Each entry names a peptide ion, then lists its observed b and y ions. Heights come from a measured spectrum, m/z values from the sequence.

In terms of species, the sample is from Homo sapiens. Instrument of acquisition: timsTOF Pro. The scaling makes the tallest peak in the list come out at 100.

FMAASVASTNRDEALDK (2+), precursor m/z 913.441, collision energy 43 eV
350.153 86 b3+
575.304 100 y5+
846.432 51 y7+
1061.522 96 y9+
1148.554 90 y10+
1219.591 41 y11+
1380.621 71 b13+

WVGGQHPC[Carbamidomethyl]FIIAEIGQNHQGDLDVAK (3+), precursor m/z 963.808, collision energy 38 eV
273.168 56 y5++
286.155 65 b2+
432.245 45 y4+
528.257 79 b5+
665.315 55 b6+
762.376 27 y14++
845.436 86 y8+
854.437 49 y16++
982.495 54 y9+
1096.538 63 y10+
1113.055 42 y20++
1115.534 53 b20++
1181.584 66 y21++
1229.590 65 b22++
1281.618 40 y12+
1287.103 58 b23++
1295.635 100 b11+
1394.702 17 y13+
1495.715 53 b13+

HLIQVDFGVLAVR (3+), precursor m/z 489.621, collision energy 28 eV
251.150 40 b2+
345.224 33 y3+
364.234 44 b3+
381.237 33 y7++
458.309 72 y4+
492.293 37 b4+
557.377 42 y5+
591.361 48 b5+
614.398 100 y6+
706.388 53 b6+
761.467 48 y7+
853.457 20 b7+
876.494 34 y8+
910.478 48 b8+
975.562 13 y9+
1009.547 17 b9+

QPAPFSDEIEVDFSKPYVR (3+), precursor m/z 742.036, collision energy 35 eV
437.251 62 y3+
448.753 56 y7++
506.267 71 y8++
534.303 72 y4+
620.322 58 y10++
662.398 60 y5+
741.385 69 y12++
749.430 42 y6+
798.899 45 y13++
842.415 82 y14++
896.499 44 y7+
915.949 71 y15++
964.475 100 y16++
985.463 39 b9+
999.994 79 y17++
1011.526 40 y8+
1110.594 47 y9+
1239.637 55 y10+
1352.721 27 y11+

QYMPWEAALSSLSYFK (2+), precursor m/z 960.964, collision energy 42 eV
292.129 56 b2+
294.181 41 y2+
423.170 100 b3+
457.245 37 y3+
520.222 44 b4+
544.277 39 y4+
657.361 40 y5+
706.302 16 b5+
744.393 68 y6+
831.425 45 y7+
835.344 40 b6+
906.381 35 b7+
944.509 47 y8+
977.419 21 b8+
1015.546 60 y9+
1086.583 40 y10+
1090.503 15 b9+
1177.535 37 b10+
1215.626 21 y11+
1401.705 15 y12+
1498.758 44 y13+
1629.798 18 y14+

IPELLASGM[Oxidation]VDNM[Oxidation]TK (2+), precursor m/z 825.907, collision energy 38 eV
340.187 45 b3+
453.271 100 b4+
509.239 84 y4+
566.355 67 b5+
624.266 37 y5+
637.392 63 b6+
723.334 39 y6+
724.424 51 b7+
870.370 83 y7+
927.391 23 y8+
1014.423 43 y9+
1085.460 15 y10+
1198.544 60 y11+
1311.628 31 y12+
1440.671 19 y13+

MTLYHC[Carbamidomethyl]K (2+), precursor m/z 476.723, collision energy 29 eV
307.143 73 y2+
444.202 42 y3+
607.266 100 y4+
646.302 54 b5+
720.350 66 y5+
821.397 58 y6+

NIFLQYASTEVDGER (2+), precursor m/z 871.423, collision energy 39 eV
304.162 87 y2+
361.183 84 y3+
375.203 63 b3+
476.210 7 y4+
488.287 53 b4+
575.278 44 y5+
616.345 97 b5+
704.321 28 y6+
779.409 53 b6+
805.369 100 y7+
850.446 70 b7+
892.401 100 y8+
963.438 43 y9+
1126.501 97 y10+
1254.560 21 y11+
1266.636 71 b11+
1367.644 44 y12+

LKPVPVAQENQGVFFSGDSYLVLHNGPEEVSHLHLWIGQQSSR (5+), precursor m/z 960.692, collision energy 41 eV
438.307 26 b4+
535.360 36 b5+
537.788 33 y9++
538.809 23 b10++
606.318 34 y10++
631.349 100 b12++
662.322 48 y6+
680.883 39 b13++
705.466 27 b7+
754.417 24 b14++
775.406 36 y7+
833.524 13 b8+
961.485 46 y8+
962.567 21 b9+
1074.569 33 y9+
1076.610 31 b10+
1087.541 43 y19++
1156.070 44 y20++
1212.612 30 y21++
1261.690 38 b12+
1360.758 22 b13+
1548.803 9 y13+